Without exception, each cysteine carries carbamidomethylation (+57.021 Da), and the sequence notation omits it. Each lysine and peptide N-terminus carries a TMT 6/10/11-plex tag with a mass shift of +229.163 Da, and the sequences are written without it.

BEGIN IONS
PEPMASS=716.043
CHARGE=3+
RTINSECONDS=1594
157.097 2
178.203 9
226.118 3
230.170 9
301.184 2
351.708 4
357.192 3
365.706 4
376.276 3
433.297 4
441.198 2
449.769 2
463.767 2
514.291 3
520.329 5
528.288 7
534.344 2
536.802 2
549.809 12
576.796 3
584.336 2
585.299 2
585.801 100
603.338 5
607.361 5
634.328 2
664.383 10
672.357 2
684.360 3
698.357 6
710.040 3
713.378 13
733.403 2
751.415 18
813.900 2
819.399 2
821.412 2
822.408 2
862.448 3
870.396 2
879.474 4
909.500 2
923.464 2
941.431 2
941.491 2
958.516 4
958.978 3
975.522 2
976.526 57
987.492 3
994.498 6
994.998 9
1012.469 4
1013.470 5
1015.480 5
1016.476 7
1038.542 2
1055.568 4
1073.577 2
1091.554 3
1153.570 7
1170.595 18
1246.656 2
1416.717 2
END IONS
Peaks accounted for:
| m/z | ion |
|---|---|
| 376.276 | y1 |
| 433.297 | y2 |
| 520.329 | y3 |
| 607.361 | y4 |
| 664.383 | y5 |
| 751.415 | y6 |
| 879.474 | y7 |
| 976.526 | y8 |
| 1091.554 | y9 |
| 1416.717 | y12 |
| 923.464 | y16²⁺ |
| 301.184 | b4²⁺ |
| 365.706 | b5²⁺ |
| 463.767 | b7²⁺ |
| 1055.568 | b8 |
| 528.288 | b8²⁺ |
| 1170.595 | b9 |
| 585.801 | b9²⁺ |
| 634.328 | b10²⁺ |
| 698.357 | b11²⁺ |
| 813.900 | b14²⁺ |
| 733.403 | y6-H2O |
| 862.448 | y7-NH3 |
| 958.516 | y8-H2O |
| 584.336 | b4-NH3 |
| 713.378 | b5-NH3 |
| 357.192 | b5-NH3²⁺ |
| 909.500 | b7-NH3 |
| 1038.542 | b8-NH3 |
| 1153.570 | b9-NH3 |
| 576.796 | b9-H2O²⁺ |
| 710.040 | precursor-H2O³⁺ |
| 226.118 | internal PQ |
| 441.198 | internal PVED |
| 230.170 | intact tag |
Possible sequences: {"AGSREPVEDPQSGSSGK": 0.99}
Mods: only the fixed ones
Intensity explained: 75%
Backbone bonds with an ion: 13 of 16
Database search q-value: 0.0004
Species: Mus musculus
Residues the ladder does not order: G2-R4, P6-V7

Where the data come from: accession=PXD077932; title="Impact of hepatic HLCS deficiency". Sample species: Mus musculus. The sample: run type: fraction series; material: liver; genotype: Hlcs floxed; time: 24 h fasted; tmt mix: eGFP-injected control and iCre-injected Hlcs liver knockout; fraction: 23. Cleaved with trypsin. The spectra come from Orbitrap Fusion Lumos, and fragmentation was by HCD.